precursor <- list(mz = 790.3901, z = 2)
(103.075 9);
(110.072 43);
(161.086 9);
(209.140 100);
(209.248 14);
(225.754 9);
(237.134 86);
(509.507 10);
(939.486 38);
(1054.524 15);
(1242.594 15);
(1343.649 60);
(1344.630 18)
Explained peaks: 939.486: y7, 1054.524: y8 +N[+0.9840], 1343.649: y11 +TST, 237.134: b2 +HV, 1242.594: b11, 209.140: a2, 110.072: imm. H
Sequence: HVTSTN[+0.9840]KESEKYR
Confidence: 85%
Other candidates: none close
Modified residues: deamidation on N6
Molecular formula: C66H106N20O25
Theoretical neutral mass: 1578.7638 Da
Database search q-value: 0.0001
Protein match: Tubulointerstitial nephritis antigen (TINAG, Q9UJW2)
Residues: 394-406
Residues whose order the peaks leave open: H1-V2, T3-T5, K7-K11, Y12-R13

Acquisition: Sample organism: Homo sapiens. The sample: run type: fraction series; material: kidney cortex biopsy, pooled; fraction: gel slice 13. Digestion of the proteins employed trypsin. The instrument in this experiment was Q Exactive HF.